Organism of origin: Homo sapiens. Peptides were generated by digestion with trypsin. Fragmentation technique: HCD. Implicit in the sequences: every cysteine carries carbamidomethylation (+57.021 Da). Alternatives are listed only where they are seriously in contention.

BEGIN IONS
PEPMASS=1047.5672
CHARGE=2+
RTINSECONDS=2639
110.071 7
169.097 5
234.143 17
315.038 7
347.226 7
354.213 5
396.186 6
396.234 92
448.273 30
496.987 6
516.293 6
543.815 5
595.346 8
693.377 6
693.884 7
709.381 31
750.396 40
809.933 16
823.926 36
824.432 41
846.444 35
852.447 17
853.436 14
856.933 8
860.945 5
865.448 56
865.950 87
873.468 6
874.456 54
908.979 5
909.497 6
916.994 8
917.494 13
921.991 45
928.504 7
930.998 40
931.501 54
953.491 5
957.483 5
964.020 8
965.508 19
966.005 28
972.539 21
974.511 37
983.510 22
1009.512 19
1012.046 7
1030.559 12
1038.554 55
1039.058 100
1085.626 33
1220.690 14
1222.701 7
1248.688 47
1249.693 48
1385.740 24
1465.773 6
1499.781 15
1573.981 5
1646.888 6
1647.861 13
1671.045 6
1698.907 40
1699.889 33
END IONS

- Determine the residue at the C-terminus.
  Lysine [K].

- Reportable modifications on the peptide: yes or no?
  Nope.

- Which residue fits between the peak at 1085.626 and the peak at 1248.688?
  Peak-to-peak difference 163.062; matches tyrosine (Y), residue mass 163.063.

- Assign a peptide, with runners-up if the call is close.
  APARPPPWVLYHNFTISK (99%)

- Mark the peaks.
  y2 at 234.143 | y3 at 347.226 | y4 at 448.273 | y5 at 595.346 | y6 at 709.381 | y7 at 846.444 | y8 at 1009.512 | y14 at 1698.907 | y17++ at 1012.046 | b2 at 169.097 | b4 at 396.234 | b8 at 873.468 | b9 at 972.539 | b10 at 1085.626 | b11 at 1248.688 | b12 at 1385.740 | b12++ at 693.377 | b13 at 1499.781 | b13++ at 750.396 | b14++ at 823.926 | b15++ at 874.456 | b16++ at 930.998 | b17++ at 974.511 | b15-H2O++ at 865.448 | b15-NH3++ at 865.950 | b16-H2O++ at 921.991 | b17-H2O++ at 965.508 | b17-NH3++ at 966.005 | a11 at 1220.690 | parent-H2O++ at 1038.554 | parent-NH3++ at 1039.058 | imm. H at 110.071 | b12++ iso1 at 693.884 | b14++ iso1 at 824.432 | b16++ iso1 at 931.501 | b11 iso1 at 1249.693

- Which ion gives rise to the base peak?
  The identity of the m/z 1039.058 peak is parent-NH3++: the whole peptide after loss of ammonia.

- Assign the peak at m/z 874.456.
  m/z 874.456 corresponds to b15++, i.e. the first 15 residues (APARPPPWVLYHNFT), charge 2+.

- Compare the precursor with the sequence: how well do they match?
  The calculated value is m/z 1047.5678, and the resulting error is -0.6 ppm.

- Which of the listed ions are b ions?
  b2, b4, b8, b9, b10, b11, b12, b13, b14, b15, b16 and b17.